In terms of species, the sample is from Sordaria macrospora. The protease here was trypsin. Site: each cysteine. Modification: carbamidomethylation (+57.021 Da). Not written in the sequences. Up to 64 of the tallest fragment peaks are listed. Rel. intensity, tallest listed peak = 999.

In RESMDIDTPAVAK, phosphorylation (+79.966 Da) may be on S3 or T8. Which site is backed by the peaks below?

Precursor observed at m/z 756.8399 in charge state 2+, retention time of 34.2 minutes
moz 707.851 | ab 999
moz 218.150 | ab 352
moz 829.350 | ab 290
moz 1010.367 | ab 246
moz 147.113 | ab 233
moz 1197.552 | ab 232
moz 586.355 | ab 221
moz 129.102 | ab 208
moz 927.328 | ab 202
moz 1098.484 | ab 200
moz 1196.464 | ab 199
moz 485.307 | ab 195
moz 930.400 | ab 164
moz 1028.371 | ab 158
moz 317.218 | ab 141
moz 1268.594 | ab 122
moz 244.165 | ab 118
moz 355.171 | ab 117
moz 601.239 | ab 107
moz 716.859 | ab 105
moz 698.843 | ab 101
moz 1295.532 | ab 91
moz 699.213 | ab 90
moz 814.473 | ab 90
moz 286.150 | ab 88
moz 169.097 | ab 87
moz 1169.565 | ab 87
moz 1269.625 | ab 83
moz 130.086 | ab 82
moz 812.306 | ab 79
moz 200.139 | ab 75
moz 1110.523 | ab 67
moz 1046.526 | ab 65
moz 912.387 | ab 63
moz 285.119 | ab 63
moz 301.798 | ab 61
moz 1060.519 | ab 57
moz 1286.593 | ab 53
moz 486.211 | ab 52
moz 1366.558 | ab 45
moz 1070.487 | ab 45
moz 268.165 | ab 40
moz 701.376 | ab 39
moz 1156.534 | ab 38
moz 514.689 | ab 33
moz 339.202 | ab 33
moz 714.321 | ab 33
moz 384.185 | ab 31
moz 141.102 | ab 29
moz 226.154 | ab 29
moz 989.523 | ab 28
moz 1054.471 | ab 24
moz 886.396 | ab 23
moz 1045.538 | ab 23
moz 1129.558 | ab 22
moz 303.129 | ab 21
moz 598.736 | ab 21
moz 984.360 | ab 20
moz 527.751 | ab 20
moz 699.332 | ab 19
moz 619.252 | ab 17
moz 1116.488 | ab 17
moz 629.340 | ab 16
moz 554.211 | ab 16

The modification must be on S3, not on T8, to fit y6 at 586.355, b5 at 699.213 and b7 at 927.328. The modification is located at S3, i.e. RES[Phospho]MDIDTPAVAK.

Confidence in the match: 0.99
Ions assigned: 147.113 is y1, 218.150 is y2, 317.218 is y3, 485.307 is y5, 586.355 is y6, 701.376 is y7, 814.473 is y8, 1060.519 is y10, 286.150 is b2, 699.213 is b5, 812.306 is b6, 927.328 is b7, 1028.371 is b8, 514.689 is b8++, 1196.464 is b10, 598.736 is b10++, 1295.532 is b11, 1366.558 is b12, 129.102 is y1-H2O, 130.086 is y1-NH3, 200.139 is y2-H2O, 1129.558 is y11-H3PO4, 355.171 is b3-H3PO4, 486.211 is b4-H3PO4, 601.239 is b5-H3PO4, 714.321 is b6-H3PO4, 829.350 is b7-H3PO4, 930.400 is b8-H3PO4, 1010.367 is b8-H2O, 554.211 is b9-H2O++, 1098.484 is b10-H3PO4, 1197.552 is b11-H3PO4, 1268.594 is b12-H3PO4, 707.851 is prec-H3PO4++, 141.102 is internal-PA-CO, 169.097 is internal-PA, 268.165 is internal-PAV, 339.202 is internal-PAVA